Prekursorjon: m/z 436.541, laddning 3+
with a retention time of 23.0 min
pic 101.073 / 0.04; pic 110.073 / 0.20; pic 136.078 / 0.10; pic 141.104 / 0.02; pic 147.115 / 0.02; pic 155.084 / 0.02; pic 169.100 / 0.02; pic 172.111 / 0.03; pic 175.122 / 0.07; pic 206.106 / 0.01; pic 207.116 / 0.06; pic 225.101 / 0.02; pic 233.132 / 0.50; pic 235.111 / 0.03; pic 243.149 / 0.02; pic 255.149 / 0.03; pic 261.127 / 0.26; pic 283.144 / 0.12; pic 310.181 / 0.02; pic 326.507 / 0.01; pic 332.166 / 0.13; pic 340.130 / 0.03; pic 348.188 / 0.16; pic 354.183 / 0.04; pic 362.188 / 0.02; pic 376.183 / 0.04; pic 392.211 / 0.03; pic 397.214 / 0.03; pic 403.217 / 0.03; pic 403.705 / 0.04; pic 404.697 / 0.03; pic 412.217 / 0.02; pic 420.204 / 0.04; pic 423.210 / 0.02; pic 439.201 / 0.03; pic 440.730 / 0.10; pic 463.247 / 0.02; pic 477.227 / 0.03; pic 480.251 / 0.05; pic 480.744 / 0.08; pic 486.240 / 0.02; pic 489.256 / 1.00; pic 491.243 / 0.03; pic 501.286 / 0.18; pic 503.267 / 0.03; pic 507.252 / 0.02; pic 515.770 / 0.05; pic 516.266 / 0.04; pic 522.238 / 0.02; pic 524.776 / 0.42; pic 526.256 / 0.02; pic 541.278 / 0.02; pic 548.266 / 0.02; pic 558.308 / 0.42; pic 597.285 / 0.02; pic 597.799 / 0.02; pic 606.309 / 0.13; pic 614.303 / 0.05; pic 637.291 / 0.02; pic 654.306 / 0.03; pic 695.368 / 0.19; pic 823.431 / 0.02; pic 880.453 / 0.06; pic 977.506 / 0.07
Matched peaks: imm(H) at 110.073, imm(Y) at 136.078, imm(Q) at 101.073, b4 at 439.201, y3 at 397.214, b3 at 340.130, precursor^2 at 654.306, y1 at 147.115, b2 at 225.101, b5-H2O at 522.238, y5-NH3 at 637.291, y4 at 526.256, y2 at 310.181
ID: SHDVTNQESYK
Certainty: 90%
PTMs: none; Formula: C54H82N16O22; Calculated monoisotopic mass: 1306.5790 Da; Bond coverage: 7 of 10; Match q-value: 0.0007; Observed mass: 1306.601 Da; Residues whose order the peaks leave open: S1-H2, T5-Q7

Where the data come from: Sample details: material: bacterial cells; medium: meat simulation medium; time: exponential growth phase. Proteolysis was carried out with trypsin. Instrument = Q Exactive HF-X; fragmentation = HCD.